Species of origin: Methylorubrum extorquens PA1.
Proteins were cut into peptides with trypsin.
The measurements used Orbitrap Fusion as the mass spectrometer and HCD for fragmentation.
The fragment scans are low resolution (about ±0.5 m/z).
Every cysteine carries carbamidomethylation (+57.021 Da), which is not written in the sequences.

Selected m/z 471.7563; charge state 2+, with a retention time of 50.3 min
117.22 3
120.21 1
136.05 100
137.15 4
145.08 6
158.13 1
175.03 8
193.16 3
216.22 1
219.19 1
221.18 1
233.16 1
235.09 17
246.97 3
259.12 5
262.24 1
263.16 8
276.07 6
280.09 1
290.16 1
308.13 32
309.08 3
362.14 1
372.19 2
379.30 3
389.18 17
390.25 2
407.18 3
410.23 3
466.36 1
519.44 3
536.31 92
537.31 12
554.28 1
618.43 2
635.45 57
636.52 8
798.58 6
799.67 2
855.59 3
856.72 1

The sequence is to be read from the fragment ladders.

The neutral mass is 941.498 Da for the 2+ precursor at m/z 471.7563.

y ladder as read from the C-terminus, with water plus a proton (19.018) as the base:
y1 175.03: +156.01 = R
y2 276.07: +101.04 = T
y4 536.31: +260.24 = tentatively E + M, or F + L/I, or L/I + M(+15.99), or P + Y, order unknown
y5 635.45: +99.14 = V
y6 798.58: +163.13 = Y
y7 855.59: +57.01 = G
Beyond the last y ion, up to the whole peptide (MH+): 86.92 = S

b ions in order from the N-terminus, measured from a proton (1.007):
b2 145.08: +144.07 = tentatively G + S, order unknown
b3 308.13: +163.05 = Y
b4 407.18: +99.05 = V

Sequence with mass gaps: SGYV<gap 260.24>TR.

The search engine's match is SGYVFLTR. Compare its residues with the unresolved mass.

FL accounts for the 260.24 gap (calc. 260.152).
Peptide mass: 941.497 Da (calculated).

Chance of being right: 99%
Annotation: 117.22: a2; 136.05: immonium Y; 145.08: b2; 175.03: y1; 259.12: y2-NH3; 276.07: y2; 308.13: b3; 379.30: a4; 389.18: y3 or b4-H2O; 407.18: b4; 519.44: y4-NH3; 536.31: y4; 537.31: y4 M+1; 635.45: y5; 636.52: y5 M+1; 798.58: y6; 799.67: y6 M+1; 855.59: y7; 856.72: y7 M+1